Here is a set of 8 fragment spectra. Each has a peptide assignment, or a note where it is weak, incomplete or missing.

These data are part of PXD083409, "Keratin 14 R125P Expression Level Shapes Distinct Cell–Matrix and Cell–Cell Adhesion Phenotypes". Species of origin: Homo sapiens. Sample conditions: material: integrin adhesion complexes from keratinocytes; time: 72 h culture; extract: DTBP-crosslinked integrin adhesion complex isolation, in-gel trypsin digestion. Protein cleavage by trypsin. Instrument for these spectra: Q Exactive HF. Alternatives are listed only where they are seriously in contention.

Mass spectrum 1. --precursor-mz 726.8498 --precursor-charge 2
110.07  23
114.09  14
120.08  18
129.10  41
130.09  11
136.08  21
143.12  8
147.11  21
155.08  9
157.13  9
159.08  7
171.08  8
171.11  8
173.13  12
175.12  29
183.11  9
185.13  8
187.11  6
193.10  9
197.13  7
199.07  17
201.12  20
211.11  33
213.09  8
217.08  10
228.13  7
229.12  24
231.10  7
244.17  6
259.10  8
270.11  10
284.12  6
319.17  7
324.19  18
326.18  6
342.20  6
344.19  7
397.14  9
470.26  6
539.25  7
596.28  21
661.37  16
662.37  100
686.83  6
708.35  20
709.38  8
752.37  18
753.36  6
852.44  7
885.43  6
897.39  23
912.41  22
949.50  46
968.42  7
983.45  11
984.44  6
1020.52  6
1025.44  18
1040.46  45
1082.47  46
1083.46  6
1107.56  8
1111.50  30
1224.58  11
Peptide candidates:
1. [Acetyl]-VSLAGAC[Carbamidomethyl]GVGGYGSR, probability 0.80
2. other, probability 0.20
Marked peaks:
110.07  23 "n/a"
114.09  14 "a1"
120.08  18 "n/a"
129.10  41 "n/a"
130.09  11 "n/a"
136.08  21 "imm. Y"
143.12  8 "n/a"
147.11  21 "n/a"
155.08  9 "n/a"
157.13  9 "n/a"
159.08  7 "n/a"
171.08  8 "n/a"
171.11  8 "n/a"
173.13  12 "n/a"
175.12  29 "y1"
183.11  9 "n/a"
185.13  8 "n/a"
187.11  6 "n/a"
193.10  9 "n/a"
197.13  7 "n/a"
199.07  17 "n/a"
201.12  20 "a2"
211.11  33 "b2-18"
213.09  8 "n/a"
217.08  10 "n/a"
228.13  7 "n/a"
229.12  24 "b2"
231.10  7 "n/a"
244.17  6 "n/a"
259.10  8 "n/a"
270.11  10 "n/a"
284.12  6 "n/a"
319.17  7 "y3"
324.19  18 "b3-18"
326.18  6 "n/a"
342.20  6 "b3"
344.19  7 "n/a"
397.14  9 "n/a"
470.26  6 "b5"
539.25  7 "y5"
596.28  21 "y6"
661.37  16 "n/a"
662.37  100 "n/a"
686.83  6 "n/a"
708.35  20 "n/a"
709.38  8 "n/a"
752.37  18 "y8"
753.36  6 "n/a"
852.44  7 "n/a"
885.43  6 "n/a"
897.39  23 "n/a"
912.41  22 "y9"
949.50  46 "n/a"
968.42  7 "n/a"
983.45  11 "y10"
984.44  6 "n/a"
1020.52  6 "n/a"
1025.44  18 "n/a"
1040.46  45 "y11"
1082.47  46 "n/a"
1083.46  6 "n/a"
1107.56  8 "n/a"
1111.50  30 "y12"
1224.58  11 "y13"

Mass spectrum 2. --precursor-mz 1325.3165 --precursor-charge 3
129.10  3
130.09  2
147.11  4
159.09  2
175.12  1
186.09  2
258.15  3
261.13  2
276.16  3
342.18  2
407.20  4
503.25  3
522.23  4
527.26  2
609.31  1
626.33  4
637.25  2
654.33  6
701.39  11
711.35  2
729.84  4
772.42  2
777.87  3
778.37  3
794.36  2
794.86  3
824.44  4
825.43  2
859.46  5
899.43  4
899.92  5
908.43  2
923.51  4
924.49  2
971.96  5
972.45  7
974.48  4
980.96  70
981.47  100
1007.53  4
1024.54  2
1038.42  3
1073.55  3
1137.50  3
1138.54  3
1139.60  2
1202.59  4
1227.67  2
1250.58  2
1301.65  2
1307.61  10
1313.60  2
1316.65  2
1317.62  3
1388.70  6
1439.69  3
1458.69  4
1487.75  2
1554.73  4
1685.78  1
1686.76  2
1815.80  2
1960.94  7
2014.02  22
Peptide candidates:
1. QQVRALQDGAELYEAVKNAADPAYLEGYFSEEQ[Deamidated]LR via the M+1 peak, probability 0.25
2. GLFGGWSEHREDEGGLLELVALLAAQDMAEVM[Oxidation]KEEK, probability 0.20
3. QQVRALQDGAELYEAVKNAADPAYLEGYFSEEQLR via the M+2 peak, probability 0.10
4. other, probability 0.45
Marked peaks (best match):
129.10  3 "n/a"
130.09  2 "n/a"
147.11  4 "n/a"
159.09  2 "n/a"
175.12  1 "y1"
186.09  2 "n/a"
258.15  3 "n/a"
261.13  2 "n/a"
276.16  3 "n/a"
342.18  2 "n/a"
407.20  4 "n/a"
503.25  3 "n/a"
522.23  4 "n/a"
527.26  2 "n/a"
609.31  1 "n/a"
626.33  4 "n/a"
637.25  2 "n/a"
654.33  6 "n/a"
701.39  11 "n/a"
711.35  2 "n/a"
729.84  4 "n/a"
772.42  2 "n/a"
777.87  3 "n/a"
778.37  3 "n/a"
794.36  2 "y13-18^2"
794.86  3 "y13-17^2"
824.44  4 "n/a"
825.43  2 "n/a"
859.46  5 "n/a"
899.43  4 "n/a"
899.92  5 "n/a"
908.43  2 "n/a"
923.51  4 "n/a"
924.49  2 "n/a"
971.96  5 "y17-17^2"
972.45  7 "y17-17^2 M+1"
974.48  4 "n/a"
980.96  70 "n/a"
981.47  100 "n/a"
1007.53  4 "b18^2"
1024.54  2 "n/a"
1038.42  3 "n/a"
1073.55  3 "n/a"
1137.50  3 "n/a"
1138.54  3 "n/a"
1139.60  2 "n/a"
1202.59  4 "n/a"
1227.67  2 "n/a"
1250.58  2 "n/a"
1301.65  2 "b24^2"
1307.61  10 "n/a"
1313.60  2 "n/a"
1316.65  2 "n/a"
1317.62  3 "n/a"
1388.70  6 "n/a"
1439.69  3 "n/a"
1458.69  4 "n/a"
1487.75  2 "n/a"
1554.73  4 "n/a"
1685.78  1 "y14-17"
1686.76  2 "n/a"
1815.80  2 "n/a"
1960.94  7 "n/a"
2014.02  22 "b18"

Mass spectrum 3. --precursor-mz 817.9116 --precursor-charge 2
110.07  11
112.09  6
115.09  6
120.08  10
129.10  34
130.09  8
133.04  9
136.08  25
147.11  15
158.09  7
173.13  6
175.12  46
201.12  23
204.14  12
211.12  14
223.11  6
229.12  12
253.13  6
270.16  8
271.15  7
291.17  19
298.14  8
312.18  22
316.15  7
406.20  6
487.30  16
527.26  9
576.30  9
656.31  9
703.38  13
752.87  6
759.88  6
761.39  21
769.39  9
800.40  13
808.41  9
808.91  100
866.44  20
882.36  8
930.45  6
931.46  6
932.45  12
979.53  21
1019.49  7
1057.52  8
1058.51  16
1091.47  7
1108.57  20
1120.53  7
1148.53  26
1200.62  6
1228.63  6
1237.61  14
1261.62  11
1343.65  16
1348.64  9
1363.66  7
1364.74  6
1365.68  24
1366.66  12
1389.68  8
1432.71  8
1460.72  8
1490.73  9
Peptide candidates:
1. [Acetyl]-ARQEELYSELQAR, probability 0.75
2. other, probability 0.25
Marked peaks:
110.07  11 "n/a"
112.09  6 "imm. R-17"
115.09  6 "n/a"
120.08  10 "n/a"
129.10  34 "n/a"
130.09  8 "n/a"
133.04  9 "n/a"
136.08  25 "imm. Y"
147.11  15 "n/a"
158.09  7 "y1-17"
173.13  6 "n/a"
175.12  46 "y1"
201.12  23 "n/a"
204.14  12 "n/a"
211.12  14 "n/a"
223.11  6 "n/a"
229.12  12 "n/a"
253.13  6 "b2-17"
270.16  8 "b2"
271.15  7 "n/a"
291.17  19 "n/a"
298.14  8 "n/a"
312.18  22 "n/a"
316.15  7 "n/a"
406.20  6 "ELY internal"
487.30  16 "y4"
527.26  9 "b4"
576.30  9 "n/a"
656.31  9 "b5"
703.38  13 "y6"
752.87  6 "y12-17^2"
759.88  6 "n/a"
761.39  21 "y12^2"
769.39  9 "b6"
800.40  13 "n/a"
808.41  9 "n/a"
808.91  100 "prec-18^2"
866.44  20 "y7"
882.36  8 "n/a"
930.45  6 "n/a"
931.46  6 "n/a"
932.45  12 "b7"
979.53  21 "y8"
1019.49  7 "b8"
1057.52  8 "n/a"
1058.51  16 "n/a"
1091.47  7 "n/a"
1108.57  20 "y9"
1120.53  7 "a9"
1148.53  26 "b9"
1200.62  6 "n/a"
1228.63  6 "n/a"
1237.61  14 "y10"
1261.62  11 "b10"
1343.65  16 "n/a"
1348.64  9 "y11-17"
1363.66  7 "n/a"
1364.74  6 "n/a"
1365.68  24 "y11"
1366.66  12 "n/a"
1389.68  8 "b11"
1432.71  8 "n/a"
1460.72  8 "b12"
1490.73  9 "n/a"

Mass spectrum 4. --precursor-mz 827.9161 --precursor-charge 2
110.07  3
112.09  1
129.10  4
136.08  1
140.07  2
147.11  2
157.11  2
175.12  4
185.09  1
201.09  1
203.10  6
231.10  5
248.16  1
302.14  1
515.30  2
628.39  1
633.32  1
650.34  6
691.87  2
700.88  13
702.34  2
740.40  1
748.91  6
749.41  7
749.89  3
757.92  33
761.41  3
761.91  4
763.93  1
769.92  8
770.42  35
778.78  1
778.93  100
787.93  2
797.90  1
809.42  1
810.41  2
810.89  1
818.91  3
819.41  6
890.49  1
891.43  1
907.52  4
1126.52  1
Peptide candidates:
1. RGFSANS[Phospho]ARLPGVSR, probability 0.80
2. RGFS[Phospho]ANSARLPGVSR, probability 0.05
3. other, probability 0.15
Marked peaks (best match):
110.07  3 "n/a"
112.09  1 "imm. R-17"
129.10  4 "n/a"
136.08  1 "n/a"
140.07  2 "n/a"
147.11  2 "n/a"
157.11  2 "y1-18"
175.12  4 "y1"
185.09  1 "n/a"
201.09  1 "n/a"
203.10  6 "n/a"
231.10  5 "n/a"
248.16  1 "n/a"
302.14  1 "n/a"
515.30  2 "y5"
628.39  1 "y6"
633.32  1 "b6"
650.34  6 "n/a"
691.87  2 "b14-98^2"
700.88  13 "y14-98^2"
702.34  2 "b7-98"
740.40  1 "n/a"
748.91  6 "n/a"
749.41  7 "n/a"
749.89  3 "n/a"
757.92  33 "n/a"
761.41  3 "n/a"
761.91  4 "n/a"
763.93  1 "n/a"
769.92  8 "n/a"
770.42  35 "n/a"
778.78  1 "n/a"
778.93  100 "prec-98^2"
787.93  2 "n/a"
797.90  1 "n/a"
809.42  1 "n/a"
810.41  2 "n/a"
810.89  1 "n/a"
818.91  3 "prec-18^2"
819.41  6 "prec-17^2"
890.49  1 "n/a"
891.43  1 "n/a"
907.52  4 "n/a"
1126.52  1 "n/a"

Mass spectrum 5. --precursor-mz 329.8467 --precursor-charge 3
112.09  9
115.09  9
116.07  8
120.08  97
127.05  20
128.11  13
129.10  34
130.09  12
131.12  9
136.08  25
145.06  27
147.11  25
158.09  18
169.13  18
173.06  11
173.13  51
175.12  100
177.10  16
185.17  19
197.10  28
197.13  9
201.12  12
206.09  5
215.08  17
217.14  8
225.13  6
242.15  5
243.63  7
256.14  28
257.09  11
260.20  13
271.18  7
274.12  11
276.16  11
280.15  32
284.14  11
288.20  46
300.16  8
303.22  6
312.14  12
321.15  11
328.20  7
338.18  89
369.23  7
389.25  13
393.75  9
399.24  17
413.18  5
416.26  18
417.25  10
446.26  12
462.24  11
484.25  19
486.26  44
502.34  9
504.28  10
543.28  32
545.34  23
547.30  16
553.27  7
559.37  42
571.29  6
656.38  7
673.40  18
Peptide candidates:
1. [Acetyl]-GRLDSELR, probability 0.55
2. other, probability 0.45
Marked peaks:
112.09  9 "imm. R-17"
115.09  9 "n/a"
116.07  8 "n/a"
120.08  97 "n/a"
127.05  20 "n/a"
128.11  13 "n/a"
129.10  34 "n/a"
130.09  12 "n/a"
131.12  9 "n/a"
136.08  25 "n/a"
145.06  27 "n/a"
147.11  25 "n/a"
158.09  18 "y1-17"
169.13  18 "n/a"
173.06  11 "n/a"
173.13  51 "n/a"
175.12  100 "y1"
177.10  16 "n/a"
185.17  19 "n/a"
197.10  28 "n/a"
197.13  9 "n/a"
201.12  12 "n/a"
206.09  5 "n/a"
215.08  17 "n/a"
217.14  8 "n/a"
225.13  6 "n/a"
242.15  5 "n/a"
243.63  7 "n/a"
256.14  28 "b2"
257.09  11 "n/a"
260.20  13 "n/a"
271.18  7 "y2-17"
274.12  11 "n/a"
276.16  11 "n/a"
280.15  32 "n/a"
284.14  11 "n/a"
288.20  46 "y2"
300.16  8 "n/a"
303.22  6 "n/a"
312.14  12 "n/a"
321.15  11 "n/a"
328.20  7 "n/a"
338.18  89 "n/a"
369.23  7 "b3"
389.25  13 "n/a"
393.75  9 "n/a"
399.24  17 "y3-18"
413.18  5 "n/a"
416.26  18 "n/a"
417.25  10 "y3"
446.26  12 "n/a"
462.24  11 "n/a"
484.25  19 "b4"
486.26  44 "n/a"
502.34  9 "n/a"
504.28  10 "y4"
543.28  32 "n/a"
545.34  23 "n/a"
547.30  16 "n/a"
553.27  7 "b5-18"
559.37  42 "n/a"
571.29  6 "b5"
656.38  7 "n/a"
673.40  18 "n/a"

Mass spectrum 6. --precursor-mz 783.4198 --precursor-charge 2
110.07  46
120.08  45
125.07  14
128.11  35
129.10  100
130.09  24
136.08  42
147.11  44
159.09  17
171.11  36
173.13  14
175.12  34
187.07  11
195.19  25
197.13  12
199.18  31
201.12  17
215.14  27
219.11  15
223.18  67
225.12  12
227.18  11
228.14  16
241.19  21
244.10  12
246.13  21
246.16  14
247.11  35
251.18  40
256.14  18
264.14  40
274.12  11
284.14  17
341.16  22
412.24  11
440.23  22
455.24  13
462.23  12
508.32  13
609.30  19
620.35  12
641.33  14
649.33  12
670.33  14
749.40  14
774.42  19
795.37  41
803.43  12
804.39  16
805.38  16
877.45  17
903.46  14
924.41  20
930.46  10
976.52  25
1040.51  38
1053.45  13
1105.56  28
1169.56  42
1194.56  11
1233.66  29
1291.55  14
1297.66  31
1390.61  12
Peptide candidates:
1. [Acetyl]-LLKEYQELM[Oxidation]NVK, probability 0.80
2. LLK[Acetyl]EYQELM[Oxidation]NVK, probability 0.05
Marked peaks (best match):
110.07  46 "n/a"
120.08  45 "n/a"
125.07  14 "n/a"
128.11  35 "a1"
129.10  100 "y1-18"
130.09  24 "y1-17"
136.08  42 "imm. Y"
147.11  44 "y1"
159.09  17 "n/a"
171.11  36 "n/a"
173.13  14 "n/a"
175.12  34 "n/a"
187.07  11 "n/a"
195.19  25 "n/a"
197.13  12 "n/a"
199.18  31 "n/a"
201.12  17 "n/a"
215.14  27 "n/a"
219.11  15 "n/a"
223.18  67 "n/a"
225.12  12 "n/a"
227.18  11 "n/a"
228.14  16 "n/a"
241.19  21 "a2"
244.10  12 "n/a"
246.13  21 "n/a"
246.16  14 "n/a"
247.11  35 "n/a"
251.18  40 "b2-18"
256.14  18 "n/a"
264.14  40 "n/a"
274.12  11 "n/a"
284.14  17 "n/a"
341.16  22 "n/a"
412.24  11 "n/a"
440.23  22 "n/a"
455.24  13 "n/a"
462.23  12 "n/a"
508.32  13 "b4-18"
609.30  19 "n/a"
620.35  12 "y5"
641.33  14 "n/a"
649.33  12 "y10^2"
670.33  14 "n/a"
749.40  14 "y6"
774.42  19 "prec-18^2"
795.37  41 "n/a"
803.43  12 "n/a"
804.39  16 "n/a"
805.38  16 "n/a"
877.45  17 "y7"
903.46  14 "n/a"
924.41  20 "n/a"
930.46  10 "n/a"
976.52  25 "y8-64"
1040.51  38 "y8"
1053.45  13 "n/a"
1105.56  28 "y9-64"
1169.56  42 "y9"
1194.56  11 "n/a"
1233.66  29 "y10-64"
1291.55  14 "n/a"
1297.66  31 "y10"
1390.61  12 "n/a"

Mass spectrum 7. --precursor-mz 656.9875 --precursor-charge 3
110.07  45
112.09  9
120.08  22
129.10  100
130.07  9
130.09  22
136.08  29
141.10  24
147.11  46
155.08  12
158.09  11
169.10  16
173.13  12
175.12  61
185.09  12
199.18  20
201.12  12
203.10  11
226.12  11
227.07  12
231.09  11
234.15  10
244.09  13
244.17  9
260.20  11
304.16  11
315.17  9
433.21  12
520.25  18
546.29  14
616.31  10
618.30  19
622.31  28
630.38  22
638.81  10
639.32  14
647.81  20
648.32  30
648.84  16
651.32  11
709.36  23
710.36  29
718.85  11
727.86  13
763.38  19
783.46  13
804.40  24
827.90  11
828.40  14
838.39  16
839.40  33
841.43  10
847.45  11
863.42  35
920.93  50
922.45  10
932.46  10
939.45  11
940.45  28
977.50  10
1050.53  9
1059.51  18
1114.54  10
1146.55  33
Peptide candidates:
1. KDAEAW[Oxidation]FTSRTEELNR, probability 0.35
2. other, probability 0.65
Marked peaks:
110.07  45 "n/a"
112.09  9 "imm. R-17"
120.08  22 "imm. F"
129.10  100 "n/a"
130.07  9 "n/a"
130.09  22 "n/a"
136.08  29 "n/a"
141.10  24 "n/a"
147.11  46 "n/a"
155.08  12 "n/a"
158.09  11 "y1-17"
169.10  16 "n/a"
173.13  12 "n/a"
175.12  61 "y1"
185.09  12 "n/a"
199.18  20 "n/a"
201.12  12 "n/a"
203.10  11 "n/a"
226.12  11 "b2-18"
227.07  12 "n/a"
231.09  11 "n/a"
234.15  10 "n/a"
244.09  13 "n/a"
244.17  9 "n/a"
260.20  11 "n/a"
304.16  11 "n/a"
315.17  9 "b3"
433.21  12 "n/a"
520.25  18 "n/a"
546.29  14 "n/a"
616.31  10 "n/a"
618.30  19 "n/a"
622.31  28 "n/a"
630.38  22 "n/a"
638.81  10 "n/a"
639.32  14 "n/a"
647.81  20 "n/a"
648.32  30 "n/a"
648.84  16 "n/a"
651.32  11 "prec-17^3"
709.36  23 "n/a"
710.36  29 "n/a"
718.85  11 "n/a"
727.86  13 "y11^2"
763.38  19 "y12^2"
783.46  13 "n/a"
804.40  24 "n/a"
827.90  11 "y13^2"
828.40  14 "n/a"
838.39  16 "n/a"
839.40  33 "n/a"
841.43  10 "n/a"
847.45  11 "n/a"
863.42  35 "y14^2"
920.93  50 "y15^2"
922.45  10 "n/a"
932.46  10 "n/a"
939.45  11 "n/a"
940.45  28 "n/a"
977.50  10 "n/a"
1050.53  9 "n/a"
1059.51  18 "n/a"
1114.54  10 "n/a"
1146.55  33 "n/a"

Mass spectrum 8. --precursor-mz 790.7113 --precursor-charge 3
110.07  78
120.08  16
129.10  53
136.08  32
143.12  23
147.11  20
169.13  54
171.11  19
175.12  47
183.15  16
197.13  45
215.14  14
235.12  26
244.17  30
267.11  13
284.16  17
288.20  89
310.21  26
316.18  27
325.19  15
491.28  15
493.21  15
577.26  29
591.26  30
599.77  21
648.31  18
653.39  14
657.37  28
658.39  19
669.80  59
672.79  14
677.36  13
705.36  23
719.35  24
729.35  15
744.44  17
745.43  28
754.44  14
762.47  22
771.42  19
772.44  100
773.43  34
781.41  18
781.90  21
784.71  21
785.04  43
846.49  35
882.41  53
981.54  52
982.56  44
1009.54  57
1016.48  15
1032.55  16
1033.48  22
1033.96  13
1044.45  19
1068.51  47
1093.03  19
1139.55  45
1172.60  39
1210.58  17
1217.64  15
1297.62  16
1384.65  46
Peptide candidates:
1. QGP[Oxidation]GPSRDYSHYYTTIQDLR, probability 0.35
2. other, probability 0.65
Marked peaks:
110.07  78 "imm. H"
120.08  16 "n/a"
129.10  53 "n/a"
136.08  32 "imm. Y"
143.12  23 "n/a"
147.11  20 "n/a"
169.13  54 "n/a"
171.11  19 "n/a"
175.12  47 "y1"
183.15  16 "n/a"
197.13  45 "n/a"
215.14  14 "n/a"
235.12  26 "n/a"
244.17  30 "n/a"
267.11  13 "n/a"
284.16  17 "n/a"
288.20  89 "y2"
310.21  26 "n/a"
316.18  27 "n/a"
325.19  15 "n/a"
491.28  15 "n/a"
493.21  15 "n/a"
577.26  29 "n/a"
591.26  30 "b11-17^2"
599.77  21 "b11^2"
648.31  18 "n/a"
653.39  14 "n/a"
657.37  28 "n/a"
658.39  19 "n/a"
669.80  59 "n/a"
672.79  14 "b12-17^2"
677.36  13 "n/a"
705.36  23 "n/a"
719.35  24 "n/a"
729.35  15 "n/a"
744.44  17 "n/a"
745.43  28 "y6"
754.44  14 "n/a"
762.47  22 "n/a"
771.42  19 "n/a"
772.44  100 "n/a"
773.43  34 "n/a"
781.41  18 "n/a"
781.90  21 "n/a"
784.71  21 "prec-18^3"
785.04  43 "prec-17^3"
846.49  35 "n/a"
882.41  53 "n/a"
981.54  52 "n/a"
982.56  44 "n/a"
1009.54  57 "y8"
1016.48  15 "n/a"
1032.55  16 "n/a"
1033.48  22 "n/a"
1033.96  13 "n/a"
1044.45  19 "b10-17"
1068.51  47 "n/a"
1093.03  19 "y18^2"
1139.55  45 "n/a"
1172.60  39 "y9"
1210.58  17 "n/a"
1217.64  15 "n/a"
1297.62  16 "n/a"
1384.65  46 "n/a"